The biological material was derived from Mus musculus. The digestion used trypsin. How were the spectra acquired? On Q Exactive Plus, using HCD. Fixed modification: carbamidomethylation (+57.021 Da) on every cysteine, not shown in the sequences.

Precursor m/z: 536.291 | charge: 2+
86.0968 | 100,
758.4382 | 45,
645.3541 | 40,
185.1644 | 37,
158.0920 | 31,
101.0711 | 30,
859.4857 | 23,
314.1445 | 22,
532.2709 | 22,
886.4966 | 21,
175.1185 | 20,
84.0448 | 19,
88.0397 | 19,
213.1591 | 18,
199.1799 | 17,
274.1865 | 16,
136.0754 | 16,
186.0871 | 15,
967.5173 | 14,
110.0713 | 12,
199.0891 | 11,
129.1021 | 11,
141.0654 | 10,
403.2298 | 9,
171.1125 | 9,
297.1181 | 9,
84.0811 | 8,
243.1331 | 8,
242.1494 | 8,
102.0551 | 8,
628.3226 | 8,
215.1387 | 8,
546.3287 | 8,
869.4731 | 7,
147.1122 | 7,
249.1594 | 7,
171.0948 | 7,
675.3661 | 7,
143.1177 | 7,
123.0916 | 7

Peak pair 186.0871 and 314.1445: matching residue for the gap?
The observed gap, 128.0574, agrees with the residue mass of glutamine (Q), 128.0586.

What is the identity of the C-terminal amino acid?
R, that is, arginine.

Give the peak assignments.
84.0448	Imm-E-18
86.0968	Imm-L/I
101.0711	Imm-Q
102.0551	Imm-E
158.0920	a2
175.1185	y1
186.0871	b2
215.1387	int. LE-28
242.1494	int. QL
243.1331	int. LE
274.1865	y2
297.1181	b3-17
314.1445	b3
403.2298	y3
532.2709	y4
628.3226	y5-17
645.3541	y5
758.4382	y6
869.4731	y7-17
886.4966	y7

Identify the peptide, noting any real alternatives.
NAQLLEEVR, probability 90%

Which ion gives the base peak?
The peak at m/z 86.0968 is assigned to Imm-L/I, which represents the immonium ion of leucine or isoleucine.

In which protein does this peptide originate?
ERC protein 2 (Erc2, Q6PH08), residues 779 to 787.

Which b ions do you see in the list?
b2 and b3.

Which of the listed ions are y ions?
y1, y2, y3, y4, y5, y6 and y7.